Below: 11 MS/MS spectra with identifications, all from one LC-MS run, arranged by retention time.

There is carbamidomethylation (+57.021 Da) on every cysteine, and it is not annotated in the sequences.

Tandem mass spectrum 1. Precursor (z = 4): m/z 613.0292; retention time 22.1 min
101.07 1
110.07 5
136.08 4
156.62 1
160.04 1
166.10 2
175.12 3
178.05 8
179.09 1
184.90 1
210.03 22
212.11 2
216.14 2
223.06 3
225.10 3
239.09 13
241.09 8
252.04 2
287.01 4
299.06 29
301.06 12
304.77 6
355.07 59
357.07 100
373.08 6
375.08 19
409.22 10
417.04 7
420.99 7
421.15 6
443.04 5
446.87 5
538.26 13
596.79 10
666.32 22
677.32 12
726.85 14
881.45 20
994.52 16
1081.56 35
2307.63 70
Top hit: AGQDGHM[Oxidation]NAVM[Oxidation]SHSLSKQEYAR
P(correct): 90%
PTMs: oxidation on M7 and oxidation on M11
Explained intensity: 25%
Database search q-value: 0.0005
Ion assignments: 1081.56 = y9, 666.32 = y5, 881.45 = y7, 994.52 = y8, 726.85 = y12^2, 538.26 = y4, 409.22 = y3, 110.07 = imm(H), 175.12 = y1, 101.07 = a2

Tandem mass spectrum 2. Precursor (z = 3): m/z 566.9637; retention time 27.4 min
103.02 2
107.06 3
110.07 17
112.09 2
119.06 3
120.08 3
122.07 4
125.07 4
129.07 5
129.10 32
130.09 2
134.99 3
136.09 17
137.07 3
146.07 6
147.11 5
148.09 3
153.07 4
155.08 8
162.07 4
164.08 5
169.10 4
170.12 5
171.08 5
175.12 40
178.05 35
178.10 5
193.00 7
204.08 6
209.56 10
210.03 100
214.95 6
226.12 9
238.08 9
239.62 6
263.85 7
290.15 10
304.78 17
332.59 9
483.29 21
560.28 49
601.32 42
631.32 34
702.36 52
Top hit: KASPVPGATSTAAAAQDR
P(correct): 90%
PTMs: none
Explained intensity: 33%
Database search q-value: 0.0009
Ion assignments: 702.36 = y7, 560.28 = y5, 175.12 = y1, 631.32 = y6, 483.29 = b5, 290.15 = y2, 112.09 = imm(R-17)

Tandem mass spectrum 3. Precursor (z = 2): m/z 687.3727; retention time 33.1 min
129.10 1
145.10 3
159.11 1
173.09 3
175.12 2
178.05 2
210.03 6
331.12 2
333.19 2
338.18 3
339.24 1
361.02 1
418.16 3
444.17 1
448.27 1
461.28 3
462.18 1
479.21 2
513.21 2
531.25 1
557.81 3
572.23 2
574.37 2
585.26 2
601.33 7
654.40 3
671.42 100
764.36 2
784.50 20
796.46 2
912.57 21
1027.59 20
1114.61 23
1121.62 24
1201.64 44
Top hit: TASSDQLPLKTGR
P(correct): 99%
PTMs: none
Explained intensity: 84%
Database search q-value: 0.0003
Ion assignments: 671.42 = y6, 1201.64 = y11, 1114.61 = y10, 912.57 = y8, 784.50 = y7, 1027.59 = y9, 601.33 = y11^2, 173.09 = b2, 557.81 = y10^2, 654.40 = y6-17, 461.28 = y4, 145.10 = a2, 418.16 = internal SSDQ, 333.19 = y3, 574.37 = y5, 572.23 = b6-18, 175.12 = y1, 331.12 = internal SDQ, 444.17 = b5-18, 462.18 = b5, 448.27 = y8-17^2, 339.24 = internal PLK

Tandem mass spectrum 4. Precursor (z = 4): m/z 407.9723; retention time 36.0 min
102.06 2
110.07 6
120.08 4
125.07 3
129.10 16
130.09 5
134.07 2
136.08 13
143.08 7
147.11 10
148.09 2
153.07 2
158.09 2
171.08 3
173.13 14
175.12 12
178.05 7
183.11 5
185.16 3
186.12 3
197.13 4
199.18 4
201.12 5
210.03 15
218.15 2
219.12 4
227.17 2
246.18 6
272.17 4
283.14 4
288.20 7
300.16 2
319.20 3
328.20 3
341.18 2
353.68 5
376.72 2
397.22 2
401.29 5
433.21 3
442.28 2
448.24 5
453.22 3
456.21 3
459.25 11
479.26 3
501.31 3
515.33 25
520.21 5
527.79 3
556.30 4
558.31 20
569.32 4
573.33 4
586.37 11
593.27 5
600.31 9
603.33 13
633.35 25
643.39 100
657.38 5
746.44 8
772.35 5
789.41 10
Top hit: M[Oxidation]VTGDHLLIGKETAK
P(correct): 99%
PTMs: oxidation on M1
Explained intensity: 18%
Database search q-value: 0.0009
Ion assignments: 129.10 = y1-18, 147.11 = y1, 746.44 = y7, 110.07 = imm(H), 130.09 = y1-17, 448.24 = y4, 183.11 = b2-64, 593.27 = b6-64, 520.21 = b5, 201.12 = y2-17, 219.12 = a2, 433.21 = b8-18^2, 456.21 = b5-64, 319.20 = y3, 341.18 = b4-64, 102.06 = imm(E), 218.15 = y2

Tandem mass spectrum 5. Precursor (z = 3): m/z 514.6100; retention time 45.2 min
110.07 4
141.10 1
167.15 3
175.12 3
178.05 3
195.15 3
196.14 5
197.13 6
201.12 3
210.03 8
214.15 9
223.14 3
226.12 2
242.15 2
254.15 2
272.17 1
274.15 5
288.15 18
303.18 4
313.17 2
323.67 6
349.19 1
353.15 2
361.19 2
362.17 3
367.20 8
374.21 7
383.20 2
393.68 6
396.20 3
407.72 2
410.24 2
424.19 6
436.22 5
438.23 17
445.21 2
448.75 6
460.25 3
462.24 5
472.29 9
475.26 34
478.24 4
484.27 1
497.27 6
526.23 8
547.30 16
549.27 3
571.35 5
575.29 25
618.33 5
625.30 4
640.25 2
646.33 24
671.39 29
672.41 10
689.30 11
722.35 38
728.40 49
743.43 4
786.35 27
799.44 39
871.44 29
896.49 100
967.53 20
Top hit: RSVEAKQPQSQQR
P(correct): 90%
PTMs: none
Explained intensity: 39%
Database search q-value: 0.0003
Ion assignments: 896.49 = b8, 799.44 = b7, 671.39 = b6, 871.44 = y7, 646.33 = y5, 547.30 = b10-18^2, 323.67 = y5^2, 448.75 = b8^2, 436.22 = y7^2, 303.18 = y2, 175.12 = y1

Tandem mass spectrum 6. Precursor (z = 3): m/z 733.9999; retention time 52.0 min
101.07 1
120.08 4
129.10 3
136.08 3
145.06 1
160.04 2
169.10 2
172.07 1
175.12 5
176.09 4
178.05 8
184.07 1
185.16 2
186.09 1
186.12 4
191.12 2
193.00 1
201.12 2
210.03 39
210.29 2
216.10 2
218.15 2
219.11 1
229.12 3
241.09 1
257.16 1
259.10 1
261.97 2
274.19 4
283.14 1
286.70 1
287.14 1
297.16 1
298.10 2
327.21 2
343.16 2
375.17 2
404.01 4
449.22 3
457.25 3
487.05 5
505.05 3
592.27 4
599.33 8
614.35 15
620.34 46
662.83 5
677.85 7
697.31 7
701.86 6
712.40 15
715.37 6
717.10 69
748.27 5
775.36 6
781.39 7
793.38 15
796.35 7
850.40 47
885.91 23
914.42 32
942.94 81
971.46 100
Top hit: GGGSGGGADDDDERIELPANAAR
P(correct): 90%
PTMs: none
Explained intensity: 55%
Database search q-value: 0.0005
Ion assignments: 971.46 = y19^2, 942.94 = y18^2, 850.40 = y15^2, 620.34 = y11^2, 914.42 = y17^2, 885.91 = y16^2, 599.33 = y6, 677.85 = y12^2, 175.12 = y1, 169.10 = internal PA, 259.10 = b4, 283.14 = internal PAN, 145.06 = internal GS, 241.09 = b4-18, 186.09 = internal AN, 172.07 = b3

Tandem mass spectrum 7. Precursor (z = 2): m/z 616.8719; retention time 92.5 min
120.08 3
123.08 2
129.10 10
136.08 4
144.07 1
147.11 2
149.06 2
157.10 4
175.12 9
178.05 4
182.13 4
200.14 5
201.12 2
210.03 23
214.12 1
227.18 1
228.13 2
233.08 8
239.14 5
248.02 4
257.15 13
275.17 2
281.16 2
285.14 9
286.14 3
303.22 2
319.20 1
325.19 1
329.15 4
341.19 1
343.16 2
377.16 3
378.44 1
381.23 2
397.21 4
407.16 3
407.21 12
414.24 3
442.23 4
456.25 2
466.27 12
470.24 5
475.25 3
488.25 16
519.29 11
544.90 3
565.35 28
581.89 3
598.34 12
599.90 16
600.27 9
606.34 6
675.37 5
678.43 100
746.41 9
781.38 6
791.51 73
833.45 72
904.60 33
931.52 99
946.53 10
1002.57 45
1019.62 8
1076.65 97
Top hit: GVGDLILVYKR
P(correct): 99%
PTMs: none
Explained intensity: 47%
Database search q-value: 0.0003
Ion assignments: 678.43 = y5, 1076.65 = y9, 791.51 = y6, 904.60 = y7, 565.35 = y4, 466.27 = y3, 129.10 = a2, 175.12 = y1, 1019.62 = y8, 442.23 = b5, 157.10 = b2, 329.15 = b4, 136.08 = imm(Y), 414.24 = a5, 286.14 = internal GDL, 303.22 = y2, 227.18 = internal LI, 214.12 = b3

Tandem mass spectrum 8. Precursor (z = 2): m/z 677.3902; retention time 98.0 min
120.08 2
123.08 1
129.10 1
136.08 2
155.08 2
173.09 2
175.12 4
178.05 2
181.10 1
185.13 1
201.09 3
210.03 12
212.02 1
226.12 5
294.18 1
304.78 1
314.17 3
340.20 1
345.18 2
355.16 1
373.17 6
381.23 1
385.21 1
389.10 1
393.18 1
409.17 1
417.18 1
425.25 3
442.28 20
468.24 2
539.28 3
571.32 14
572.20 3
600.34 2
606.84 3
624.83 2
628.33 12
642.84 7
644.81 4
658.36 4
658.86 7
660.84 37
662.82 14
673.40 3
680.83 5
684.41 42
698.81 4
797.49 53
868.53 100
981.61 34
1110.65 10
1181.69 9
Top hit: ATAELALIEPVAR
P(correct): 99%
PTMs: none
Explained intensity: 70%
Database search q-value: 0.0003
Ion assignments: 868.53 = y8, 797.49 = y7, 684.41 = y6, 981.61 = y9, 442.28 = y4, 571.32 = y5, 1110.65 = y10, 1181.69 = y11, 373.17 = b4, 226.12 = b3-18, 175.12 = y1, 425.25 = y4-17, 539.28 = b6-18, 314.17 = internal AEL, 201.09 = internal AE, 173.09 = b2, 468.24 = b5-18, 155.08 = b2-18, 345.18 = a4, 355.16 = b4-18, 385.21 = internal AELA, 185.13 = internal LA

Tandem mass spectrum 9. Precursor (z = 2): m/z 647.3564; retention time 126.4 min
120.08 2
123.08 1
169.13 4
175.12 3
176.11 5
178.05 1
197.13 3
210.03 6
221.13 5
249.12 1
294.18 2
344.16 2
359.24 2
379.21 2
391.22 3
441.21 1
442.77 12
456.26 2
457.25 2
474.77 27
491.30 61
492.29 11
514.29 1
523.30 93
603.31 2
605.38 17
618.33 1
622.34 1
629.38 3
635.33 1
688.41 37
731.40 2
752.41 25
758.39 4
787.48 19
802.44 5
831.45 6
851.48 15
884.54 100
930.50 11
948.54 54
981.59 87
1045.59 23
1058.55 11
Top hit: FTPPVM[Oxidation]LGFLR
P(correct): 99%
PTMs: oxidation on M6
Explained intensity: 90%
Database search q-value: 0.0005
Ion assignments: 884.54 = y8-64, 523.30 = y9^2, 981.59 = y9-64, 491.30 = y9-64^2, 948.54 = y8, 688.41 = y6-64, 474.77 = y8^2, 752.41 = y6, 1045.59 = y9, 787.48 = y7-64, 605.38 = y5, 851.48 = y7, 442.77 = y8-64^2, 492.29 = y4, 221.13 = a2, 169.13 = internal PV-28, 175.12 = y1, 197.13 = internal PV, 344.16 = internal PVM[Oxidation], 120.08 = imm(F), 457.25 = internal PVM[Oxidation]L, 294.18 = internal PPV, 249.12 = b2, 441.21 = internal PPVM[Oxidation]
Probable second peptide in the scan: LNDLEDALQQAKEDLAR, charge 3, m/z 648.00; its peaks: 359.24 = y3, 603.31 = y5, 731.40 = y6, 802.44 = y7, 930.50 = y8

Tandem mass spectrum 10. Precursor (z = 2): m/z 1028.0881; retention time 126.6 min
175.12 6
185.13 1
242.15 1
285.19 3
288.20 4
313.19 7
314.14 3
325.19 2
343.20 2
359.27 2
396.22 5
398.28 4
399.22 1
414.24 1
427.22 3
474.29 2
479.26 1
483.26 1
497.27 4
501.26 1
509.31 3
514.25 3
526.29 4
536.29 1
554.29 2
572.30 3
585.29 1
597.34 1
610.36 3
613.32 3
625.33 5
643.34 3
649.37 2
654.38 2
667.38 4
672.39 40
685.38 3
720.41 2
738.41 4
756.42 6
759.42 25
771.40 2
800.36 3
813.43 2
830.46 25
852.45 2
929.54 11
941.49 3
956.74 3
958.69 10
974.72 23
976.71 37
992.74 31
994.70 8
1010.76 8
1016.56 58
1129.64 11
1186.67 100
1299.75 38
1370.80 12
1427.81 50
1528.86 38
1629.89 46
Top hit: IAAGLTTGALGISVASPTDLVK
P(correct): 99%
PTMs: none
Explained intensity: 73%
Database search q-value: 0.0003
Ion assignments: 1186.67 = y12, 1016.56 = y10, 1427.81 = y15, 1629.89 = y17, 672.39 = y6, 1528.86 = y16, 1299.75 = y13, 759.42 = y7, 830.46 = y8, 1370.80 = y14, 1129.64 = y11, 929.54 = y9, 313.19 = b4, 756.42 = b9, 526.29 = internal PTDLV, 667.38 = b8-18, 738.41 = b9-18, 685.38 = b8, 610.36 = b7-18, 427.22 = internal PTDL, 285.19 = a4, 509.31 = b6-18, 314.14 = internal PTD, 654.38 = y6-18, 813.43 = y8-17, 359.27 = y3, 474.29 = y4, 343.20 = internal AGLT, 242.15 = internal AGL, 185.13 = b2

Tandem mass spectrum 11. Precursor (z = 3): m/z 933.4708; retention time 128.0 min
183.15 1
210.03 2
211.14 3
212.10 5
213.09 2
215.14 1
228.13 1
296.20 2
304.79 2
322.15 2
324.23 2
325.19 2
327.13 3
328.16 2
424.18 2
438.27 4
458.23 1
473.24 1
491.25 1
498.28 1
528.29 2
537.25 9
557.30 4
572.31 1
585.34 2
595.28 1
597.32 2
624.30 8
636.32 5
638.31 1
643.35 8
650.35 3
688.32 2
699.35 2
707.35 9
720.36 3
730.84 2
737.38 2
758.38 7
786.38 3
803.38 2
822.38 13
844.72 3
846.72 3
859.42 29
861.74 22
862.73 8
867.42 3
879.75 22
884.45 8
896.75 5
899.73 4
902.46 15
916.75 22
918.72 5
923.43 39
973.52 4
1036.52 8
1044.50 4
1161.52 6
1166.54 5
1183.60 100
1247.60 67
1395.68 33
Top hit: VTLENPTFPIINPDPNITDAVTNM[Oxidation]R
P(correct): 90%
PTMs: oxidation on M24
Explained intensity: 65%
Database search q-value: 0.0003
Ion assignments: 1183.60 = y11-64, 1247.60 = y11, 923.43 = y8, 859.42 = y8-64, 902.46 = b8, 822.38 = y7, 707.35 = y6, 537.25 = y4, 884.45 = b8-18, 1036.52 = y9, 624.30 = y11^2, 643.35 = y6-64, 758.38 = y7-64, 636.32 = y5, 438.27 = internal PIIN, 557.30 = b5, 650.35 = internal PIINPD, 327.13 = internal NPD, 737.38 = b7-18, 325.19 = internal INP, 296.20 = b3-18, 322.15 = y2, 424.18 = internal NPDP, 324.23 = internal PII, 638.31 = internal PDPNIT, 572.31 = y5-64, 458.23 = internal TLEN

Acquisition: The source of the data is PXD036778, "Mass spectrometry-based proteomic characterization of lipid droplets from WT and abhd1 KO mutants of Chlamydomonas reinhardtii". The sample comes from Chlamydomonas reinhardtii. Sample conditions: material: isolated lipid droplets; treatment: nitrogen starvation; genotype: abhd1-2 knockout. Proteolysis: trypsin. Measurements were performed with Q Exactive HF as the instrument.